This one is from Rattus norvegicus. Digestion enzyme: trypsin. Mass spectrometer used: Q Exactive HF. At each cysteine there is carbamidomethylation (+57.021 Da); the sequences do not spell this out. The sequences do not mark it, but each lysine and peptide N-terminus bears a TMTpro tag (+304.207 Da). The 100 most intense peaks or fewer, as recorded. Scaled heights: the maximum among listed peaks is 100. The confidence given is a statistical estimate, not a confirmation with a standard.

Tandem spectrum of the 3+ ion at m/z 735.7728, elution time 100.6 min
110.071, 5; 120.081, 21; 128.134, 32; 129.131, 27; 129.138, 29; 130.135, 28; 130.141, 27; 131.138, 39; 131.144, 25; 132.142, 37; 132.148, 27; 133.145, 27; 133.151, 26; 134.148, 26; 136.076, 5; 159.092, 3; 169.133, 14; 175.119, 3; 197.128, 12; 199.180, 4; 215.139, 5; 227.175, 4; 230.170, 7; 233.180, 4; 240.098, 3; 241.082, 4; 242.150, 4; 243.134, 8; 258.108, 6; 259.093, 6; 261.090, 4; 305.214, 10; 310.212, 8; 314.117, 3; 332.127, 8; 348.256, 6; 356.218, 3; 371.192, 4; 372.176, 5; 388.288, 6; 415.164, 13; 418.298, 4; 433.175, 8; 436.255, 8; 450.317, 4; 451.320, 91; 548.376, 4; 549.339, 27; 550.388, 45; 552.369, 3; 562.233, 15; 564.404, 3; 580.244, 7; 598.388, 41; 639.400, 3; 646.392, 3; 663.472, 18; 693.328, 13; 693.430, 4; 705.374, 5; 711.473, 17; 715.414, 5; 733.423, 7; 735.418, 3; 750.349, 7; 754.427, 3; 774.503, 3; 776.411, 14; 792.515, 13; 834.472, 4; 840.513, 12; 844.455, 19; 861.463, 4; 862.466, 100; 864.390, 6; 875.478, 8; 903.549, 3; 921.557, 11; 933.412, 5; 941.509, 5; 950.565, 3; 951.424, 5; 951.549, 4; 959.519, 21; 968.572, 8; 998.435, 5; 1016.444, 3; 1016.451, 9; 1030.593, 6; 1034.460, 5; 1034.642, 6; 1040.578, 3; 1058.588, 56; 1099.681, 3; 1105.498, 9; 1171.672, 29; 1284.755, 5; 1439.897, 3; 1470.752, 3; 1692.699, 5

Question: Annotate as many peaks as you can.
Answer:
m/z 128.134: reporter ion
m/z 129.131: reporter ion
m/z 129.138: reporter ion
m/z 130.135: reporter ion
m/z 130.141: reporter ion
m/z 131.138: reporter ion
m/z 131.144: reporter ion
m/z 132.142: reporter ion
m/z 132.148: reporter ion
m/z 133.145: reporter ion
m/z 133.151: reporter ion
m/z 134.148: reporter ion
m/z 169.133: PV-CO internal
m/z 197.128: PV internal
m/z 199.180: LL-CO internal
m/z 215.139: LE-CO internal
m/z 227.175: LL internal
m/z 241.082: EE-H2O internal
m/z 243.134: LE internal
m/z 259.093: EE internal
m/z 305.214: intact tag
m/z 310.212: PVL internal
m/z 356.218: LLE internal
m/z 372.176: LEE internal
m/z 436.255: b1
m/z 451.320: y1
m/z 549.339: b2
m/z 550.388: y2
m/z 646.392: b3
m/z 663.472: y3
m/z 715.414: b4-H2O
m/z 733.423: b4
m/z 774.503: y4-H2O
m/z 792.515: y4
m/z 834.472: a5
m/z 844.455: b5-H2O
m/z 862.466: b5
m/z 903.549: y5-H2O
m/z 921.557: y5
m/z 941.509: b6-H2O
m/z 959.519: b6
m/z 1030.593: a7
m/z 1034.642: y6
m/z 1040.578: b7-H2O
m/z 1058.588: b7
m/z 1171.672: b8
m/z 1284.755: b9

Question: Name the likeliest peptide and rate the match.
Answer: MLPSEPVLLEELVK (high)

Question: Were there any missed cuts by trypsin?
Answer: Count: 0.

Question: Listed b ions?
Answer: b1, b2, b3, b4, b5, b6, b7, b8 and b9.

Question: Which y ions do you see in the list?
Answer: y1, y2, y3, y4, y5 and y6.